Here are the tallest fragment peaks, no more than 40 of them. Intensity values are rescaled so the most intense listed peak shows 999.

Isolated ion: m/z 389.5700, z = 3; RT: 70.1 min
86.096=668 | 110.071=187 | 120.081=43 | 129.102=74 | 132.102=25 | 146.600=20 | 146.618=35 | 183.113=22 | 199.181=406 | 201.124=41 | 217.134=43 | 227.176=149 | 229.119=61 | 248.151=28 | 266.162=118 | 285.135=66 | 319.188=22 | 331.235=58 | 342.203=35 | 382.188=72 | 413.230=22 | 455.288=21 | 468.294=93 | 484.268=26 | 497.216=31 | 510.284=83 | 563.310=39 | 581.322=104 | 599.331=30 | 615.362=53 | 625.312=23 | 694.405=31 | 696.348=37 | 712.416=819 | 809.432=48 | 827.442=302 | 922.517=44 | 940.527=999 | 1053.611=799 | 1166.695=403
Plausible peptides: {"ILIDPFHKAI": "99%"}
Modified residues: none | Monoisotopic mass: 1165.6859 Da | Explained intensity: 93% | Bond coverage: 8 of 9 | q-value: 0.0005 | Source protein: Large ribosomal subunit protein eL15 (RPL15, P61313) | Observed mass: 1165.688 Da
Interpreted peaks: 86.10 -> imm L/I, 110.07 -> imm H, 120.08 -> imm F, 132.10 -> y1, 199.18 -> a2, 201.12 -> ID-28 internal, 227.18 -> b2, 229.12 -> ID internal, 266.16 -> HK internal, 285.14 -> FH internal, 331.24 -> y3, 342.20 -> LID internal, 382.19 -> PFH internal, 413.23 -> FHK internal, 455.29 -> b4, 468.29 -> y4, 484.27 -> FHKA internal, 497.22 -> DPFH internal, 510.28 -> PFHK internal, 581.32 -> PFHKA internal, 615.36 -> y5, 712.42 -> y6, 809.43 -> y7-18, 827.44 -> y7, 922.52 -> y8-18, 940.53 -> y8, 1053.61 -> y9, 1166.70 -> precursor

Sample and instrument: The sample originates from Homo sapiens. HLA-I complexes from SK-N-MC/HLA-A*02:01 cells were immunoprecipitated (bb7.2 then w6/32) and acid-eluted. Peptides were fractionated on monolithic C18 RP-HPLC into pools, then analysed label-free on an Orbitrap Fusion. Digestion protocol: none (no protease). Acquisition instrument: Orbitrap Fusion.